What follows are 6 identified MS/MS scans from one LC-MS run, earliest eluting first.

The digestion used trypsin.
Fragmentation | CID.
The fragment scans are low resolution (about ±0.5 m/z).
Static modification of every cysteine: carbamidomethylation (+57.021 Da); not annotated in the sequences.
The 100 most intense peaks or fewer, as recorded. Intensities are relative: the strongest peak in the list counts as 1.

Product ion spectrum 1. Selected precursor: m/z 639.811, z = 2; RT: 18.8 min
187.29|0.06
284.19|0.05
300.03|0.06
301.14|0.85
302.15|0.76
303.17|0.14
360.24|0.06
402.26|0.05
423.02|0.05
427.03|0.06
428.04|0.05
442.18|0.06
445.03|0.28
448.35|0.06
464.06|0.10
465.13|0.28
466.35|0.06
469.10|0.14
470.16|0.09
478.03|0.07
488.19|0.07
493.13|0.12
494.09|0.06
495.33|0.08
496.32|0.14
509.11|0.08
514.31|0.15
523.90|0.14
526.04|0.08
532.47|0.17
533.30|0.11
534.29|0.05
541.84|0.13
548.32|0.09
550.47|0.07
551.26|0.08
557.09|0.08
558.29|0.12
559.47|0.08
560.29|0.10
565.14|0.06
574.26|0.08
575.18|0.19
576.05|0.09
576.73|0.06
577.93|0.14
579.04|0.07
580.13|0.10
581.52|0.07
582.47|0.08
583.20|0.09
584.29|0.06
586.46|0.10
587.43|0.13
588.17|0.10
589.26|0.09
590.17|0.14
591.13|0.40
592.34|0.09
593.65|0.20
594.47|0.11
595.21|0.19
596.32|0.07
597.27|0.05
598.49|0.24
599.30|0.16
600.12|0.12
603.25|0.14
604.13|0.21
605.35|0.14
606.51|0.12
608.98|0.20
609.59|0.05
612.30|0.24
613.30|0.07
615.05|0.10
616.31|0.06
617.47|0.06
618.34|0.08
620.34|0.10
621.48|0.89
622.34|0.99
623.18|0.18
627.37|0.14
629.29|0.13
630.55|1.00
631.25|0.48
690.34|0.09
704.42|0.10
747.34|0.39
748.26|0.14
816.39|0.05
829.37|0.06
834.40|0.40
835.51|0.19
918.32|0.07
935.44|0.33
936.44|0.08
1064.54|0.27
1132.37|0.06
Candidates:
* LTETSGDSGANVK, 99%
Marked peaks: 360.24 y3, 488.19 y5, 575.18 y6, 690.34 y7, 747.34 y8, 834.40 y9, 935.44 y10, 1064.54 y11, 445.03 b4, 704.42 b7, 1132.37 b12, 558.29 y6-NH3, 816.39 y9-H2O, 918.32 y10-NH3, 514.31 b5-H2O, 187.29 a2, 630.55 parent-H2O++, 576.05 y6 13C, 748.26 y8 13C, 835.51 y9 13C, 936.44 y10 13C

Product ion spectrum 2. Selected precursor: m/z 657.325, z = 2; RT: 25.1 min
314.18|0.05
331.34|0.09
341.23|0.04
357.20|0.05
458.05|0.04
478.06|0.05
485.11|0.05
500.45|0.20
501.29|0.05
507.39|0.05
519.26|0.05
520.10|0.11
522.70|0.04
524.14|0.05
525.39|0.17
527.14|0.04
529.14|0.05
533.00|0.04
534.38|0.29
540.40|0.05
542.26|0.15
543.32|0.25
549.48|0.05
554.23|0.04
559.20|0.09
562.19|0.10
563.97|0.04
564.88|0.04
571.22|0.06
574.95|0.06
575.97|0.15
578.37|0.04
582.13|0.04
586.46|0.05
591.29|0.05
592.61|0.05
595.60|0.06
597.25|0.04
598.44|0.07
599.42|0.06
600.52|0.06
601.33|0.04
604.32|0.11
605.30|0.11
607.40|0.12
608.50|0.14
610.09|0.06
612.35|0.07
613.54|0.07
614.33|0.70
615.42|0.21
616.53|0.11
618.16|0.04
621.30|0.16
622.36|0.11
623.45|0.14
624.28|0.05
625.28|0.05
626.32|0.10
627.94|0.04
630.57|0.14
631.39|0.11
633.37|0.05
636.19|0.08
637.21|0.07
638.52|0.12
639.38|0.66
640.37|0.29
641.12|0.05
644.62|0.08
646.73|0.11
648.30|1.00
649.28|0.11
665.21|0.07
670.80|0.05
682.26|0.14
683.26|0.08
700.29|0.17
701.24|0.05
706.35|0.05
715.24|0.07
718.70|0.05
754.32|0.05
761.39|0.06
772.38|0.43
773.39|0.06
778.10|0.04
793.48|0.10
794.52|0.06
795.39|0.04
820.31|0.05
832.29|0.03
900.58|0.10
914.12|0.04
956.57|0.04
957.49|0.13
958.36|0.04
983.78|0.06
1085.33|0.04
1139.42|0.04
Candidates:
* LDQGQGTPADGVR, 99%
Marked peaks: 331.34 y3, 614.33 y6, 772.38 y8, 900.58 y9, 957.49 y10, 543.32 y11++, 357.20 b3, 542.26 b5, 700.29 b7, 314.18 y3-NH3, 682.26 b7-H2O, 648.30 parent-H2O++, 615.42 y6 13C, 701.24 b7 13C, 773.39 y8 13C, 958.36 y10 13C

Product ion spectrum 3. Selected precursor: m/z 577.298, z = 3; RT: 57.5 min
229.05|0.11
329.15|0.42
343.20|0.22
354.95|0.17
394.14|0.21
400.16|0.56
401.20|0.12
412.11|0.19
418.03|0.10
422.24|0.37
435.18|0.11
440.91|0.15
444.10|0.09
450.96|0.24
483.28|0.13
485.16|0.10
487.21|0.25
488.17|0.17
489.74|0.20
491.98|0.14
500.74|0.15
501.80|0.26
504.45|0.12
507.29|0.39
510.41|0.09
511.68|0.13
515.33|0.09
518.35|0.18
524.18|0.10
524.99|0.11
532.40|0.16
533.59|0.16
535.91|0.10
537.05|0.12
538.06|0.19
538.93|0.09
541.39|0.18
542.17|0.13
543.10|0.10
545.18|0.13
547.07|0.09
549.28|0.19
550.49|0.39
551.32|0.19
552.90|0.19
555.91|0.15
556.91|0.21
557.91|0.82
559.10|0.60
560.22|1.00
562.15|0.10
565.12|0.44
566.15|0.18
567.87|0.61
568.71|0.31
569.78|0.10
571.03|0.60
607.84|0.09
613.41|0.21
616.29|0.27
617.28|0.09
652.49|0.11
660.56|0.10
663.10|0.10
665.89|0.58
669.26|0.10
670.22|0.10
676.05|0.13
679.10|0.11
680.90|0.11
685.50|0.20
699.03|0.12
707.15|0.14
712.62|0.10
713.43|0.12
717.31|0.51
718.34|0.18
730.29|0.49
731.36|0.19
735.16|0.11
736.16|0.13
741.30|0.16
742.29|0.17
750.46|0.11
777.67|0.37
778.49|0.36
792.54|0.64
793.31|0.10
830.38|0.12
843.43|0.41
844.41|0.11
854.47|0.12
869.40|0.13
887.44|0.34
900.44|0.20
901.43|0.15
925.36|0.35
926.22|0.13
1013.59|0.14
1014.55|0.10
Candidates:
* TGEDVEVIGLTESGPVK, 99%
Marked peaks: 343.20 y3, 400.16 y4, 487.21 y5, 616.29 y6, 717.31 y7, 830.38 y8, 887.44 y9, 500.74 y10++, 550.49 y11++, 730.29 b7, 843.43 b8, 422.24 b8++, 900.44 b9, 507.29 b10++, 557.91 b11++, 665.89 b13++, 792.54 b16++, 401.20 y4 13C, 617.28 y6 13C, 718.34 y7 13C, 731.36 b7 13C, 844.41 b8 13C, 901.43 b9 13C

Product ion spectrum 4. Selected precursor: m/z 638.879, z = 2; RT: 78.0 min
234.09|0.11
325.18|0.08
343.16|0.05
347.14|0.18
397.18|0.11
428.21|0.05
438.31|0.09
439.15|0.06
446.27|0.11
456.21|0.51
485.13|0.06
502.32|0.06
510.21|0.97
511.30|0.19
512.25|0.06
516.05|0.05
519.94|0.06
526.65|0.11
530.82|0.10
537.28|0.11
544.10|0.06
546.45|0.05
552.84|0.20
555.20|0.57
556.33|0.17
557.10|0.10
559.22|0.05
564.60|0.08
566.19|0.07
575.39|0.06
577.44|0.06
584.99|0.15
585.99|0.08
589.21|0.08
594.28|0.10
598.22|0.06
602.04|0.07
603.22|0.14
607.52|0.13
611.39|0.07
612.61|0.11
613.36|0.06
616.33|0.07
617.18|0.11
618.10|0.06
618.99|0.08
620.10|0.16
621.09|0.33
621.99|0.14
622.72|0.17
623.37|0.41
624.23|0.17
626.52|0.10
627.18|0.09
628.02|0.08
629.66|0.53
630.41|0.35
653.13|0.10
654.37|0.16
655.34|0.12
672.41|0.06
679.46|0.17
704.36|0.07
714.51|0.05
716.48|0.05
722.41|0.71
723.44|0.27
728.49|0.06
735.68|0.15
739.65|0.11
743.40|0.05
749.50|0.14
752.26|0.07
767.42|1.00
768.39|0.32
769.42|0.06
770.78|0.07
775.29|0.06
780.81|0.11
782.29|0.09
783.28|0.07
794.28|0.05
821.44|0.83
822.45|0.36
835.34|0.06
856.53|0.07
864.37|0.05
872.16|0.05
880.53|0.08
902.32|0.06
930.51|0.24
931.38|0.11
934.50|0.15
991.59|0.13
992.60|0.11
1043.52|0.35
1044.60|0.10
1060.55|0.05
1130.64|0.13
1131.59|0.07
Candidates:
* GDLGLVVLYLSK, 99%
Marked peaks: 234.09 y2, 347.14 y3, 510.21 y4, 623.37 y5, 722.41 y6, 821.44 y7, 934.50 y8, 991.59 y9, 552.84 y10++, 343.16 b4, 456.21 b5, 555.20 b6, 654.37 b7, 767.42 b8, 930.51 b9, 1043.52 b10, 1130.64 b11, 704.36 y6-H2O, 325.18 b4-H2O, 537.28 b6-H2O, 749.50 b8-H2O, 428.21 a5, 629.66 parent-H2O++, 511.30 y4 13C, 556.33 b6 13C, 624.23 y5 13C, 723.44 y6 13C, 768.39 b8 13C, 822.45 y7 13C, 931.38 b9 13C, 1044.60 b10 13C, 1131.59 b11 13C

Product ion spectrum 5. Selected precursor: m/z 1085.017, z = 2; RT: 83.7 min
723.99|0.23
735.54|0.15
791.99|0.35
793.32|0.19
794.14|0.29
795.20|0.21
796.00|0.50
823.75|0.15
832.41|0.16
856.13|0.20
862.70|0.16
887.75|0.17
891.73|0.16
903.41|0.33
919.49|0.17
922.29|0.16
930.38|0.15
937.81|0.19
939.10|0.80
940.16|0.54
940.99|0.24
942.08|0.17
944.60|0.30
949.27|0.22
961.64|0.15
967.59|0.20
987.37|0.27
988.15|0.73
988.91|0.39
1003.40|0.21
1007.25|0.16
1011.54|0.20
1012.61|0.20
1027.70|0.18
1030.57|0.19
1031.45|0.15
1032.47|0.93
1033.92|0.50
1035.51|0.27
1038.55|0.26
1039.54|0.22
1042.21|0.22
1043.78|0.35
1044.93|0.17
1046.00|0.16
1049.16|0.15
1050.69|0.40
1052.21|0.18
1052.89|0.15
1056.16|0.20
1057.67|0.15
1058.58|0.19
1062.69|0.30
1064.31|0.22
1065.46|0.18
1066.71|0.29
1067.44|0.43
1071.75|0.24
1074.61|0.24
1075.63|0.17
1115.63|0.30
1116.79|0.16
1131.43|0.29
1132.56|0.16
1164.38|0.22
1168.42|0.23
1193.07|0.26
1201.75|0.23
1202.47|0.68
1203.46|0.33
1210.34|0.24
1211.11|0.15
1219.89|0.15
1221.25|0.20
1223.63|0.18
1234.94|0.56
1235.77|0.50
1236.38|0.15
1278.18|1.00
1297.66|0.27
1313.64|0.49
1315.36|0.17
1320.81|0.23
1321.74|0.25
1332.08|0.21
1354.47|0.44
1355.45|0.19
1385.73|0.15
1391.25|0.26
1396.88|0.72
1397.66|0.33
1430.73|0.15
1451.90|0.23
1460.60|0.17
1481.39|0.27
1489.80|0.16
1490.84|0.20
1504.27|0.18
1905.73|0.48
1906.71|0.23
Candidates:
* FVGYLEEEAVESYTEYLK, 90%
Marked peaks: 903.41 y7, 1032.47 y8, 1131.43 y9, 1202.47 y10, 1460.60 y12, 1011.54 y17++, 967.59 b8, 1038.55 b9, 949.27 b8-H2O, 1132.56 y9 13C, 1203.46 y10 13C

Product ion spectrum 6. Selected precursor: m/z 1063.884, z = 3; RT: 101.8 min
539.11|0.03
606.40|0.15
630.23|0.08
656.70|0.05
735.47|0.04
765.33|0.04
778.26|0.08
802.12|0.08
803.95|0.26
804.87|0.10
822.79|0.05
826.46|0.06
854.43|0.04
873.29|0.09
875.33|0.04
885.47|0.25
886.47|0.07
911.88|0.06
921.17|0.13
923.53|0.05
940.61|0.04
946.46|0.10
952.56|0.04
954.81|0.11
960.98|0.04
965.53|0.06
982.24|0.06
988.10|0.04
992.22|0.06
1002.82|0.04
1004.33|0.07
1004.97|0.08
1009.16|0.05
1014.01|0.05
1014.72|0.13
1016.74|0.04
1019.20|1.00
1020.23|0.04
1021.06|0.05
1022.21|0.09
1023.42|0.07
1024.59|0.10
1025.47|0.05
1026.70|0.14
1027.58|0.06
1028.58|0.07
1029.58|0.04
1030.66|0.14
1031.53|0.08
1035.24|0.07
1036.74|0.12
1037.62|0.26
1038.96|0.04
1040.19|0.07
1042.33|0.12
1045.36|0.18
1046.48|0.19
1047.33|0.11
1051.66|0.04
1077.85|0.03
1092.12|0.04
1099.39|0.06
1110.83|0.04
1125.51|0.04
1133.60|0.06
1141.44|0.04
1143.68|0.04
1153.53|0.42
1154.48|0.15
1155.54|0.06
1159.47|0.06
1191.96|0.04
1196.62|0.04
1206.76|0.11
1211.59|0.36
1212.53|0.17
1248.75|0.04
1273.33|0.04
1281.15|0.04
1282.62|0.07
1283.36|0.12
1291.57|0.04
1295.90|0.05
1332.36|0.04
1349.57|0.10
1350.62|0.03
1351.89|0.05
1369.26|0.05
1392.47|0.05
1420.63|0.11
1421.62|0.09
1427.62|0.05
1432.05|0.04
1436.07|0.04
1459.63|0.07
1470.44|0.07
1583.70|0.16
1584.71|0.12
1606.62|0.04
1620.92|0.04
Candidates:
* YEFPLQFDIPVAYPQVAPEIELPTLDGK, 90%
Marked peaks: 630.23 y6, 1211.59 y11, 606.40 y11++, 1282.62 y12, 803.95 y15++, 885.47 y16++, 921.17 y17++, 1019.20 y19++, 1206.76 y22++, 778.26 b6, 1153.53 b9, 1349.57 b11, 1420.63 b12, 1583.70 b13, 954.81 b16++, 854.43 y8-H2O, 1154.48 b9 13C, 1212.53 y11 13C, 1350.62 b11 13C, 1421.62 b12 13C, 1584.71 b13 13C